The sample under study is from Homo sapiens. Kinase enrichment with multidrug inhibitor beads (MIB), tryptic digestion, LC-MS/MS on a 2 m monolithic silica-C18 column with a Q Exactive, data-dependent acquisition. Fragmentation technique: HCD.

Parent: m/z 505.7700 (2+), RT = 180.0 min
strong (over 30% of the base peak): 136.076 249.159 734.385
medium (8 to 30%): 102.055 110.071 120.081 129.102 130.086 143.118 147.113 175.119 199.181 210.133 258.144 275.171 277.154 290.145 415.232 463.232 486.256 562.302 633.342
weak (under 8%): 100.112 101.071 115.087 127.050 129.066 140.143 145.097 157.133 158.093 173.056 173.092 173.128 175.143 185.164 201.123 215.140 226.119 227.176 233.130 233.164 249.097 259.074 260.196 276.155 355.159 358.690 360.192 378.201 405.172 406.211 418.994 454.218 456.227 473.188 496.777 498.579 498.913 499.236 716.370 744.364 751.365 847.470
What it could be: {"YLTAVGMGAK": "99%"}
Intensity explained: 68%
Measured neutral mass: 1009.525 Da
Residues whose order the peaks leave open: G8-A9
Ion assignments:
| m/z | ion |
|---|---|
| 147.11 | y1 +K |
| 275.17 | y3 +GA |
| 406.21 | y4 +M |
| 463.23 | y5 +G |
| 562.30 | y6 +V |
| 633.34 | y7 +A |
| 734.39 | y8 +T |
| 847.47 | y9 +L |
| 277.15 | b2 +YL |
| 378.20 | b3 +T |
| 129.10 | y1-H2O |
| 130.09 | y1-NH3 |
| 201.12 | y2-NH3 |
| 258.14 | y3-NH3 |
| 716.37 | y8-H2O |
| 358.69 | y8-H2O^2 |
| 415.23 | y9-H2O^2 |
| 360.19 | b3-H2O |
| 249.16 | a2 |
| 101.07 | internal GA-CO |
| 129.07 | internal GA |
| 145.10 | internal TA-CO |
| 173.09 | internal TA |
| 215.14 | internal LT |
| 136.08 | Y immonium |